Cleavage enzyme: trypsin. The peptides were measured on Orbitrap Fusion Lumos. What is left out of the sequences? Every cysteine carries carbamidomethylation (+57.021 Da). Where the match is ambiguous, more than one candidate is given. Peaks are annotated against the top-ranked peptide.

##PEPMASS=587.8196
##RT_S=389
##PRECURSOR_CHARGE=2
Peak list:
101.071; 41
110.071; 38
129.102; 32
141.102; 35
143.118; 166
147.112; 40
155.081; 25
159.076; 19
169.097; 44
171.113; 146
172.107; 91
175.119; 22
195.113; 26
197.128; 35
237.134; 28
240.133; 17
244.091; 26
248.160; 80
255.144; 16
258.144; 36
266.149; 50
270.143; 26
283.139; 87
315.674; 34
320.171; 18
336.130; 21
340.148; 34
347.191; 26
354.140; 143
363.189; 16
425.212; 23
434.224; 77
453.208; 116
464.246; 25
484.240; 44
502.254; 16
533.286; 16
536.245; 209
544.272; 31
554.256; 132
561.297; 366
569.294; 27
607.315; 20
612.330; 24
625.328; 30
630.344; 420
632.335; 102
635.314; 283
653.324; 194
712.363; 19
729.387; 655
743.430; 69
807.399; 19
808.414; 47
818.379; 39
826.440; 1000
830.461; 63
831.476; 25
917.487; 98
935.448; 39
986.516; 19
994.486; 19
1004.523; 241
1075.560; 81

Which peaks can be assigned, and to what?
147.11 y1 +K, 347.19 y3 +AE, 434.22 y4 +S, 533.29 y5 +V, 630.34 y6 +P, 315.67 y6^2+, 743.43 y7 +L, 830.46 y8 +S, 917.49 y9 +S, 1004.52 y10 +S, 1075.56 y11 +A, 171.11 b2 +VA, 258.14 b3 +S, 129.10 y1-18, 612.33 y6-18, 986.52 y10-18, 240.13 b3-18, 143.12 a2, 484.24 int. PVSAE

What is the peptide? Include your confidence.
{"VASSSLPVSAEK": "99%"}
Probable second peptide in the scan: SEHVTVPGQPPAPSTTR [z=3] - 175.12 y1, 354.14 b3, 453.21 b4, 464.25 y4, 554.26 b5, 561.30 y5, 632.34 y6, 653.32 b6, 729.39 y7, 807.40 b8, 826.44 y8